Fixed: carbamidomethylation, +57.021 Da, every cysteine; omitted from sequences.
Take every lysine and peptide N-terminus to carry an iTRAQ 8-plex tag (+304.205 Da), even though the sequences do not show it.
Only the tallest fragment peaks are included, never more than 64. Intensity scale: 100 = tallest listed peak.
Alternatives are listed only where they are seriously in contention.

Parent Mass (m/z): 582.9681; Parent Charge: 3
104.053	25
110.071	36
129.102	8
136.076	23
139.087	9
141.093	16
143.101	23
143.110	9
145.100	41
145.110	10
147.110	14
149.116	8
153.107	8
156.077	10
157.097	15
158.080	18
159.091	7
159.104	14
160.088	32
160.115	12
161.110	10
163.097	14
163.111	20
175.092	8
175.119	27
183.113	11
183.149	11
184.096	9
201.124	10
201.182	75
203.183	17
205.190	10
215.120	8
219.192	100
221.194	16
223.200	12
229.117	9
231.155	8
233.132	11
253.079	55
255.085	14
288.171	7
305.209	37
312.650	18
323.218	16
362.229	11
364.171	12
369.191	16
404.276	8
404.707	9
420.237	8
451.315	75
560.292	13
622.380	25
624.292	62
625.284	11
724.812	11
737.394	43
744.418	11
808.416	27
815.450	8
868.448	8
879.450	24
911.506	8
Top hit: GM[Oxidation]DLAAMDGNK
Est. probability: 0.99
Modified residues: oxidation on M2 | Formula: C58[13C]14H123N19[15N]2O24S2 | Theoretical neutral mass: 1745.8902 Da | Mass error: -4.4 ppm | Bond coverage: 6 of 10 | Precursor neutral mass: 1745.882 Da
Fragment matches: 451.32 = y(1) | 622.38 = y(3) | 868.45 = y(5) | 362.23 = b(1) | 624.29 = b(3) | 808.42 = b(5) | 879.45 = b(6) | 560.29 = b(3)-CH4SO | 744.42 = b(5)-CH4SO | 815.45 = b(6)-CH4SO | 104.05 = M immonium | 305.21 = tag ion

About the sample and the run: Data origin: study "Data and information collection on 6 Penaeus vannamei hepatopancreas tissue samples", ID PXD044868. Source species: Penaeus vannamei. Experimental condition: material: hepatopancreas; treatment: white spot syndrome virus infection; time: 12 h post infection. Protein cleavage by trypsin. Acquisition was done on Q Exactive HF.